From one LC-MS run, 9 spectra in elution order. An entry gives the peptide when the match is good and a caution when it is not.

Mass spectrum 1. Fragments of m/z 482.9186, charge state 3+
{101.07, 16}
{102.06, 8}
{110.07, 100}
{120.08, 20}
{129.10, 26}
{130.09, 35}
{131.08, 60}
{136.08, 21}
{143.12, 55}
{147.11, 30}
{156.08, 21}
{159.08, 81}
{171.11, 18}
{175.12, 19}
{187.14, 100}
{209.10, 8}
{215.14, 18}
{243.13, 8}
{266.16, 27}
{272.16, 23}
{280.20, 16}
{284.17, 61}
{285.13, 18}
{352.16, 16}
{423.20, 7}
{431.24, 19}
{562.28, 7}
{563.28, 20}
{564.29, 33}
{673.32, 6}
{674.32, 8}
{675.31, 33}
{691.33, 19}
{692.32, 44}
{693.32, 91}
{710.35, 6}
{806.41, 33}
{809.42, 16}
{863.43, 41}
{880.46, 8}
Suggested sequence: TIVDHAVAEYTAR with an M+1 precursor, 0.80
Assignments:
m/z 110.07: imm. H
m/z 187.14: a2
m/z 693.32: y6-NH3
m/z 863.43: y8-NH3
m/z 136.08: imm. Y
m/z 175.12: y1
m/z 215.14: b2
m/z 809.42: y7
m/z 352.16: int(VDH)
m/z 880.46: y8
m/z 102.06: imm. E
m/z 423.20: int(VDHA)
m/z 710.35: y6

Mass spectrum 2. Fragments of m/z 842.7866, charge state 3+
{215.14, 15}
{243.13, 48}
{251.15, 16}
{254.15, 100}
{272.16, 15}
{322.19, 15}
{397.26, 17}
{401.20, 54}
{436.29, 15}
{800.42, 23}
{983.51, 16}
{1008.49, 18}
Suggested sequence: GTLEYNSSRPPIKVDDATLAHLK with an M+1 precursor, 0.60
Assignments:
m/z 254.15: b3-H2O
m/z 401.20: b4
m/z 243.13: int(LE)
m/z 1008.49: b9
m/z 397.26: y3
m/z 983.51: y9
m/z 251.15: int(HL)
m/z 272.16: b3
m/z 436.29: int(PPIK)
m/z 215.14: int(TL)

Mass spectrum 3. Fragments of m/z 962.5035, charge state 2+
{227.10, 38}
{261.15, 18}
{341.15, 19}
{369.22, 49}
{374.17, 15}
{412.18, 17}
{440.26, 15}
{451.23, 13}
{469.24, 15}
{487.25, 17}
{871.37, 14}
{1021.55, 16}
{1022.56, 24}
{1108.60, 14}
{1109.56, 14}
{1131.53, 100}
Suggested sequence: LGLPETGM[+15.9949]SPAWAGVAPPR with an M+1 precursor, 0.60
Assignments:
m/z 369.22: y3
m/z 1022.56: y10 iso1
m/z 1021.55: y10
m/z 440.26: y4
m/z 1108.60: y11

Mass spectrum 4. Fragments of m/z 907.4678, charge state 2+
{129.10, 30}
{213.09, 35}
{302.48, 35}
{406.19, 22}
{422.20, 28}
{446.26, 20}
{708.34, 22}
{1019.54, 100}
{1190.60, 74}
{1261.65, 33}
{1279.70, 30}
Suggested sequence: LGGPDLAGNPTLFDAVQ[+0.9840]K, 0.85
Residues the ladder does not order: L1-L6, G8-N9, P10-L12, F13-D14, A15-K18
Assignments:
m/z 1019.54: y9
m/z 1190.60: y11
m/z 1261.65: y12
m/z 129.10: y1-H2O
m/z 422.20: b5-H2O
m/z 708.34: y6
m/z 446.26: y4

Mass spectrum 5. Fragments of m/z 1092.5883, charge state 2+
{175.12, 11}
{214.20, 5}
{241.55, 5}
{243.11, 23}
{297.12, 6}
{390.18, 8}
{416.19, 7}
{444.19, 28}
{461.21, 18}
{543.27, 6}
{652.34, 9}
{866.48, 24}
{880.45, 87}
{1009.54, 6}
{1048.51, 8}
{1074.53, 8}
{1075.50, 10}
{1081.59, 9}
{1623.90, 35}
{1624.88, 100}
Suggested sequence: NGAFAVPSVFIVDGHPLSSLR with an M+1 precursor, 0.90
Residues the ladder does not order: N1-A3, P7-D13, G14-L20
Assignments:
m/z 1623.90: y15
m/z 444.19: b5-NH3
m/z 866.48: y8
m/z 243.11: b3
m/z 461.21: b5
m/z 175.12: y1
m/z 390.18: b4

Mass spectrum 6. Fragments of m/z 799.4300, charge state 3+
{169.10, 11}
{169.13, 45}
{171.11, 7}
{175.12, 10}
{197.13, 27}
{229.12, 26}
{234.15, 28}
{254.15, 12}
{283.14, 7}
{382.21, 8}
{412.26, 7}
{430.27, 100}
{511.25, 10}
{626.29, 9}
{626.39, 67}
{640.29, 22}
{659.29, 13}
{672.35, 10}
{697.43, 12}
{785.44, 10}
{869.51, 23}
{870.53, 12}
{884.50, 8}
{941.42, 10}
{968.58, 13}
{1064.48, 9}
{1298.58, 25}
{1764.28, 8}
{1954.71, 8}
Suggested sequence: LDVTDEPANVEEIVATAPVPVSK with an M+3 precursor, 0.85
Residues the ladder does not order: L1-D2, V3-I13, A15-T16, P18-V19, P20-V21, S22-K23
Assignments:
m/z 430.27: y4
m/z 626.39: y6
m/z 169.13: int(PV-CO)
m/z 234.15: y2
m/z 197.13: int(PV)
m/z 229.12: b2
m/z 869.51: y9
m/z 640.29: int(PANVEE)
m/z 968.58: y10
m/z 697.43: y7
m/z 169.10: int(PA)
m/z 511.25: int(PANVE)
m/z 412.26: y4-H2O
m/z 283.14: int(PAN)
m/z 171.11: int(VA)

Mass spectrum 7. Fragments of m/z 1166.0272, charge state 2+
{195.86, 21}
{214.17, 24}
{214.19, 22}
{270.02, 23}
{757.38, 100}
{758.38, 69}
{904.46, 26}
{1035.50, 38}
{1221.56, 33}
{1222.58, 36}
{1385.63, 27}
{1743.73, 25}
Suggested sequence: AIGASSTGDADYWMFPAELGDR with an M+1 precursor, 0.60
Assignments:
m/z 757.38: y7
m/z 1035.50: y9
m/z 1221.56: y10
m/z 904.46: y8

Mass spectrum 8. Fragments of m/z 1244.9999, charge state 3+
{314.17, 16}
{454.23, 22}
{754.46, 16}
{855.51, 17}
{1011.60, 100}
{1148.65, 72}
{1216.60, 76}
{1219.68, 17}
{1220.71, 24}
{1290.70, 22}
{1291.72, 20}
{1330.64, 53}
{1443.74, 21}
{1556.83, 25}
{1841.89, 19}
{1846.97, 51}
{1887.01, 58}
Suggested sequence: IEAWGPLGQGKYDLFGIPAVADAAAAHGVTPAQAVLR with an M+2 precursor, 0.60
Assignments:
m/z 1011.60: y10
m/z 1148.65: y11
m/z 1290.70: y13
m/z 454.23: int(PAVAD)
m/z 1219.68: y12
m/z 855.51: y8
m/z 754.46: y7
m/z 314.17: b3

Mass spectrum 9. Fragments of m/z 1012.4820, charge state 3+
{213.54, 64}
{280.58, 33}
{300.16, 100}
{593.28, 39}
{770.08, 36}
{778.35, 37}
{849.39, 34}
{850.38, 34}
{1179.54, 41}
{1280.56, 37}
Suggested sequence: unknown

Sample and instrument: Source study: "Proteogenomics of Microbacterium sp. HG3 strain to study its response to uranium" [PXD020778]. The sample was prepared from Microbacterium sp. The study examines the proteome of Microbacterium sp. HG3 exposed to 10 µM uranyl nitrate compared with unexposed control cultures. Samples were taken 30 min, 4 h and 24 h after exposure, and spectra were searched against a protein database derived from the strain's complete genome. Sample details: strain: HG3. Protein cleavage by trypsin. Data acquired on Q Exactive HF.